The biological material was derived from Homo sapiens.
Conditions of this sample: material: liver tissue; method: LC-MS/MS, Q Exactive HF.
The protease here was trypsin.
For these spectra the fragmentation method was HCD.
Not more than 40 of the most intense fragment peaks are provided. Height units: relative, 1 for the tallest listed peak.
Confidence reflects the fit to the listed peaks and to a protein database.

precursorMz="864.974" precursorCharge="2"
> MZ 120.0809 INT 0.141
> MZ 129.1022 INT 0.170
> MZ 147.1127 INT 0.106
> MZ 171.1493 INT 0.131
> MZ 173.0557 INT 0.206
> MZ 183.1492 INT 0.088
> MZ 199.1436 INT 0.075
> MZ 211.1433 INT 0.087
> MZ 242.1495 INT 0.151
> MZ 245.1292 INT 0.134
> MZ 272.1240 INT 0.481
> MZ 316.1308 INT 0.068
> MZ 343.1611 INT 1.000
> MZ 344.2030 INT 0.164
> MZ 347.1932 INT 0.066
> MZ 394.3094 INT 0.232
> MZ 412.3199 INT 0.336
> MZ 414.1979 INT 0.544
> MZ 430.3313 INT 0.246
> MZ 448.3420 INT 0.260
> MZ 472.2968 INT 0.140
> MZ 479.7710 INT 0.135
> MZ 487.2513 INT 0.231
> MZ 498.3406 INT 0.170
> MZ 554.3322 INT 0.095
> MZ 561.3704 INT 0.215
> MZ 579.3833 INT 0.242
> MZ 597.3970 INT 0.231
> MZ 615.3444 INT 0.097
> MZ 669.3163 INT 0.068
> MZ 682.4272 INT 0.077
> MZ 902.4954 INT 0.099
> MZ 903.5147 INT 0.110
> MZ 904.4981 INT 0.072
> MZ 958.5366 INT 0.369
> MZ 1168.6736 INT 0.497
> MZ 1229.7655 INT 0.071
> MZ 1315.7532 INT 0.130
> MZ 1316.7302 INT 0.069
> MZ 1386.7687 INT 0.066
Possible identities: {"[Carbamyl]-EVAAFPLPFVKPENK": "99%"}
Modified residues: carbamylation on the N-terminus
Chemical formula: C82H125N19O22
Theoretical neutral mass: 1727.9247 Da
Cleavages seen: 9 of 14
From protein: Glycine dehydrogenase (decarboxylating), mitochondrial (GLDC, P23378)
Residues: 967-981
Measured neutral mass: 1727.933 Da
Marked peaks:
120.0809: immonium F
129.1022: y1-H2O
147.1127: y1
173.0557: b1
183.1492: PL-CO internal
211.1433: PL internal
242.1495: VAA internal
245.1292: FP internal
272.1240: b2
343.1611: b3
414.1979: b4
479.7710: y8++
487.2513: y4
554.3322: PLPFV internal
615.3444: y5
682.4272: PLPFVK internal
958.5366: y8
1168.6736: y10
1386.7687: y12